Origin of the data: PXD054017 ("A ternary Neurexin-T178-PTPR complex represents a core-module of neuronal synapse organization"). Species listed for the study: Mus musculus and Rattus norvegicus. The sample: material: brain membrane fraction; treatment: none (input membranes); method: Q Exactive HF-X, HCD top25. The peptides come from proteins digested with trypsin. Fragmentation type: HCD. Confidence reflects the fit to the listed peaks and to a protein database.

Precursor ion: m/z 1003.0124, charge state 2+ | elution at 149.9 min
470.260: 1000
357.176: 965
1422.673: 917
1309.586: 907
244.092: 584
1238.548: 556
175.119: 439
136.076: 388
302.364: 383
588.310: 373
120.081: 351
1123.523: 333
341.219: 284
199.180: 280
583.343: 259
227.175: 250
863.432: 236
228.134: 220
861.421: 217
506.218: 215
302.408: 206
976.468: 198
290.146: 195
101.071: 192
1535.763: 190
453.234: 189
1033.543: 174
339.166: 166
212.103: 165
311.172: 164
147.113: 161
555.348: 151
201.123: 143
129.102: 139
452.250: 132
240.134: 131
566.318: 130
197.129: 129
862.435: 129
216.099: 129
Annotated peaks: 175.119 = y1 | 290.146 = y2 | 506.218 = y4 | 861.421 = y7 | 1123.523 = y9 | 1238.548 = y10 | 1309.586 = y11 | 1422.673 = y12 | 1535.763 = y13 | 227.175 = b2 | 341.219 = b3 | 470.260 = b4 | 583.343 = b5 | 452.250 = b4-18 | 453.234 = b4-17 | 566.318 = b5-17 | 199.180 = a2 | 555.348 = a5 | 201.123 = int. IS | 216.099 = int. NE-28 | 228.134 = int. LN | 244.092 = int. NE | 339.166 = int. LNE-18 | 357.176 = int. LNE | 120.081 = Imm-F | 862.435 = y7 isotope
Best match: LLNEIIADFDEIISEDR, 0.99
Modified residues: none
Molecular formula: C88H141N21O32
Share of listed intensity explained: 75%
Cleavages seen: 11 of 16
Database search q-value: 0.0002